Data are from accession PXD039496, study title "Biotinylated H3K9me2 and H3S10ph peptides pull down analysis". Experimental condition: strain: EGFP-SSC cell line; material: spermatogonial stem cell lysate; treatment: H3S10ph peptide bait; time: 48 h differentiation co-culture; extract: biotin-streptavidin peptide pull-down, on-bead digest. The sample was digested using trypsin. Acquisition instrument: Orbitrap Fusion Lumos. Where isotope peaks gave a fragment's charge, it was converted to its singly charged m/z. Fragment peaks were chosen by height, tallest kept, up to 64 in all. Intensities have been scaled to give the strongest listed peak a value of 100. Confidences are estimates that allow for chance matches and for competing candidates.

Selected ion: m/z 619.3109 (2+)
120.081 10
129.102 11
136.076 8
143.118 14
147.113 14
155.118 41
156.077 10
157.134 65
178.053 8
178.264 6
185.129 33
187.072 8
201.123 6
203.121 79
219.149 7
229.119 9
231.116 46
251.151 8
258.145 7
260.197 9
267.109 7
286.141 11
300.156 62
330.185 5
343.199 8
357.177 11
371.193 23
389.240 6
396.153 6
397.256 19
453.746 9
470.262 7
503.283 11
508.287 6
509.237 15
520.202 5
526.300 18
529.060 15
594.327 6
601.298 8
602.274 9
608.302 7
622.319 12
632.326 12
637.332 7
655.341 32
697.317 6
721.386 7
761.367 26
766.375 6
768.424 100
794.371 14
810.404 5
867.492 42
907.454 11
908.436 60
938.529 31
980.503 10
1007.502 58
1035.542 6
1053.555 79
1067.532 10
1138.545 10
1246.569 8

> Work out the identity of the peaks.
147.113 = y1 +K, 389.240 = y3 +LE, 503.283 = y4 +N, 632.326 = y5 +E, 761.367 = y6 +E, 908.436 = y7 +F, 1007.502 = y8 +V, 1138.545 = y9 +M, 231.116 = b2 +VM, 330.185 = b3 +V, 129.102 = y1-H2O, 258.145 = y2-H2O, 203.121 = a2, 357.177 = int ENL, 520.202 = int FEEN, 120.081 = F immonium

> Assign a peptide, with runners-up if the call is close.
VMVFEENLEK
P(correct): 99%

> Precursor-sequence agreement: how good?
theoretical_mz=619.3103; error=+1.0 ppm.

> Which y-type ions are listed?
y1, y3, y4, y5, y6, y7, y8 and y9.

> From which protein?
Interferon-activable protein 202 (Ifi202, Q9R002), residues 295 to 304; number of other genes with the same peptide: 1.

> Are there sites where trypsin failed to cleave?
None present.